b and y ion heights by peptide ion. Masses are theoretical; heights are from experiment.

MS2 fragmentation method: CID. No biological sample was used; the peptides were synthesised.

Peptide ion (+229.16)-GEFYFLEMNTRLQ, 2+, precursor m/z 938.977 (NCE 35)
809.400; 1.00 (b11++)
865.942; 0.75 (b12++)
1115.561; 0.55 (b7+)
762.393; 0.45 (y6+)
873.434; 0.43 (b5+)
1151.588; 0.31 (y9+)
891.435; 0.30 (y7+)
726.366; 0.29 (b4+)
986.518; 0.29 (b6+)
416.234; 0.26 (b2+)
1461.692; 0.24 (b10+)
1314.651; 0.21 (y10+)
1004.519; 0.20 (y8+)
563.303; 0.19 (b3+)
795.885; 0.18 (y12++)
1246.602; 0.14 (b8+)
1360.645; 0.10 (b9+)
631.352; 0.07 (y5+)
1590.762; 0.05 (y12+)
517.309; 0.04 (y4+)
657.829; 0.03 (y10++)
287.192; 0.02 (b1+)
502.763; 0.02 (y8++)
1730.877; 0.02 (b12+)

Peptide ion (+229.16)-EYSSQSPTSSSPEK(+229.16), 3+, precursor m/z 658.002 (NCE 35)
602.371; 1.00 (y3+)
531.287; 0.33 (y8++)
689.403; 0.29 (y4+)
911.431; 0.21 (b6+)
776.435; 0.16 (y5+)
522.276; 0.11 (b2+)
824.399; 0.11 (b5+)
301.689; 0.10 (y3++)
574.803; 0.10 (y9++)
376.276; 0.09 (y1+)
863.467; 0.09 (y6+)
638.833; 0.08 (y10++)
1061.568; 0.08 (y8+)
482.761; 0.06 (y7++)
505.318; 0.06 (y2+)
345.205; 0.05 (y4++)
609.308; 0.05 (b3+)
725.865; 0.04 (y12++)
696.340; 0.03 (b4+)
964.515; 0.03 (y7+)
359.213; 0.02 (b1+)
432.237; 0.02 (y6++)
682.349; 0.02 (y11++)
807.396; 0.02 (y13++)
1370.627; 0.02 (b11+)
1148.600; 0.01 (y9+)

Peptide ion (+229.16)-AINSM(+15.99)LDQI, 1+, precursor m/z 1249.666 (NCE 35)
990.513; 1.00 (b7+)
1118.571; 0.49 (b8+)
875.486; 0.17 (b6+)
615.366; 0.13 (b4+)
762.402; 0.13 (b5+)
528.334; 0.12 (b3+)
414.291; 0.07 (b2+)
949.466; 0.02 (y8+)
836.382; 0.01 (y7+)

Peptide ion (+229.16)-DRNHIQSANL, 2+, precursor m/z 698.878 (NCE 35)
633.331; 1.00 (b9++)
497.275; 0.31 (b6++)
576.310; 0.23 (b8++)
532.273; 0.14 (y5+)
865.484; 0.11 (b5+)
540.791; 0.08 (b7++)
1052.560; 0.08 (y9+)
345.197; 0.07 (b1+)
752.400; 0.07 (b4+)
645.357; 0.06 (y6+)
433.246; 0.05 (b5++)
615.341; 0.04 (b3+)
501.298; 0.03 (b2+)
993.543; 0.03 (b6+)
526.783; 0.02 (y9++)
782.416; 0.02 (y7+)
1151.612; 0.02 (b8+)
896.458; 0.01 (y8+)

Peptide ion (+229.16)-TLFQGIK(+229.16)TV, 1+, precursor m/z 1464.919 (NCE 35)
1246.792; 1.00 (b7+)
1347.840; 0.56 (b8+)
889.534; 0.30 (b6+)
776.450; 0.24 (b5+)
1021.624; 0.21 (y7+)
746.497; 0.18 (y5+)
1134.708; 0.18 (y8+)
719.429; 0.17 (b4+)
576.392; 0.15 (y3+)
874.556; 0.11 (y6+)
591.370; 0.08 (b3+)
689.476; 0.04 (y4+)
444.302; 0.02 (b2+)

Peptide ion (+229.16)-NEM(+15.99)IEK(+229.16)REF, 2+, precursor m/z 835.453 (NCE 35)
808.488; 1.00 (y4+)
862.418; 0.43 (b5+)
688.392; 0.37 (b7++)
752.913; 0.33 (b8++)
473.256; 0.20 (b2+)
599.329; 0.15 (y7++)
1197.650; 0.11 (y7+)
1050.615; 0.10 (y6+)
937.530; 0.09 (y5+)
344.213; 0.07 (b1+)
451.230; 0.07 (y3+)
620.291; 0.06 (b3+)
663.850; 0.06 (y8++)
733.375; 0.05 (b4+)
1219.676; 0.03 (b6+)
1326.693; 0.03 (y8+)
469.269; 0.02 (y5++)
610.341; 0.02 (b6++)
404.748; 0.01 (y4++)

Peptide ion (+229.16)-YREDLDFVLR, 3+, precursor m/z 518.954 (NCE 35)
397.206; 1.00 (b4++)
511.261; 0.59 (b6++)
634.330; 0.46 (b8++)
690.872; 0.44 (b9++)
534.340; 0.42 (y4+)
762.451; 0.32 (y6+)
584.795; 0.19 (b7++)
503.764; 0.18 (y8++)
453.748; 0.16 (b5++)
175.119; 0.15 (y1+)
387.271; 0.11 (y3+)
649.367; 0.11 (y5+)
288.203; 0.06 (y2+)
339.692; 0.05 (b3++)
439.243; 0.04 (y7++)
877.478; 0.04 (y7+)
275.171; 0.03 (b2++)
393.234; 0.02 (b1+)
1267.652; 0.02 (b8+)
793.404; 0.01 (b4+)

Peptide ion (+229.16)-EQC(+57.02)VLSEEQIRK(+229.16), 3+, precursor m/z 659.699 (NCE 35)
451.785; 1.00 (y5++)
746.370; 0.52 (b4+)
376.276; 0.45 (y1+)
387.263; 0.45 (y4++)
801.411; 0.45 (b11++)
516.306; 0.35 (y6++)
902.562; 0.35 (y5+)
859.455; 0.29 (b5+)
616.364; 0.26 (y8++)
809.943; 0.26 (y11++)
645.461; 0.23 (y3+)
1075.529; 0.23 (b7+)
647.302; 0.19 (b3+)
946.487; 0.19 (b6+)
359.213; 0.16 (b1+)
487.271; 0.13 (b2+)
559.822; 0.13 (y7++)
745.914; 0.13 (y10++)
1204.572; 0.10 (b8+)
532.377; 0.03 (y2+)
773.519; 0.03 (y4+)
1118.637; 0.03 (y7+)

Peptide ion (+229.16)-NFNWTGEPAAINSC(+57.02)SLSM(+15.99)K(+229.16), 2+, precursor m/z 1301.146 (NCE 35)
1078.516; 1.00 (b7+)
1523.776; 0.51 (y12+)
1246.605; 0.22 (b9+)
892.451; 0.20 (b5+)
1430.727; 0.20 (b11+)
791.404; 0.18 (b4+)
1171.565; 0.18 (y8+)
605.324; 0.16 (b3+)
1709.840; 0.13 (y14+)
949.473; 0.11 (b6+)
1317.642; 0.11 (b10+)
1355.686; 0.09 (y10+)
1810.888; 0.09 (y15+)
1057.522; 0.07 (y7+)
1284.649; 0.07 (y9+)
1544.770; 0.07 (b12+)
491.282; 0.04 (b2+)
610.343; 0.04 (y3+)
1175.568; 0.04 (b8+)
1991.948; 0.04 (b16+)
810.459; 0.02 (y5+)
970.490; 0.02 (y6+)
1631.802; 0.02 (b13+)
1652.818; 0.02 (y13+)
1791.832; 0.02 (b14+)
1996.967; 0.02 (y16+)

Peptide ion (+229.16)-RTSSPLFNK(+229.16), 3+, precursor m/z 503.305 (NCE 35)
490.319; 1.00 (y2+)
436.264; 0.86 (b6++)
376.276; 0.78 (y1+)
487.319; 0.74 (b2+)
637.387; 0.71 (y3+)
566.819; 0.62 (b8++)
331.195; 0.18 (b4++)
847.524; 0.17 (y5+)
379.722; 0.15 (b5++)
574.351; 0.15 (b3+)
424.266; 0.14 (y5++)
871.520; 0.14 (b6+)
467.782; 0.12 (y6++)
561.821; 0.12 (y8++)
661.383; 0.11 (b4+)
375.739; 0.09 (y4++)
386.271; 0.09 (b1+)
509.798; 0.08 (b7++)
750.471; 0.08 (y4+)
287.679; 0.06 (b3++)
319.197; 0.06 (y3++)
193.639; 0.05 (b1++)
511.298; 0.05 (y7++)
244.163; 0.03 (b2++)
758.436; 0.03 (b5+)
934.556; 0.03 (y6+)
245.663; 0.02 (y2++)
1018.588; 0.02 (b7+)

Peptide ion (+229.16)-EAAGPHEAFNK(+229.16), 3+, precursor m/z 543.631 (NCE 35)
461.235; 1.00 (b7++)
496.754; 0.92 (b8++)
396.714; 0.74 (b6++)
637.387; 0.60 (y3+)
708.424; 0.52 (y4+)
490.319; 0.48 (y2+)
558.308; 0.28 (b4+)
837.467; 0.23 (y5+)
627.309; 0.21 (b10++)
570.288; 0.16 (b9++)
376.276; 0.15 (y1+)
655.361; 0.10 (b5+)
487.766; 0.07 (y6++)
501.287; 0.06 (b3+)
792.420; 0.06 (b6+)
359.213; 0.02 (b1+)
430.250; 0.02 (b2+)
564.804; 0.02 (y8++)
974.526; 0.02 (y6+)
319.197; 0.01 (y3++)
600.322; 0.01 (y9++)
635.841; 0.01 (y10++)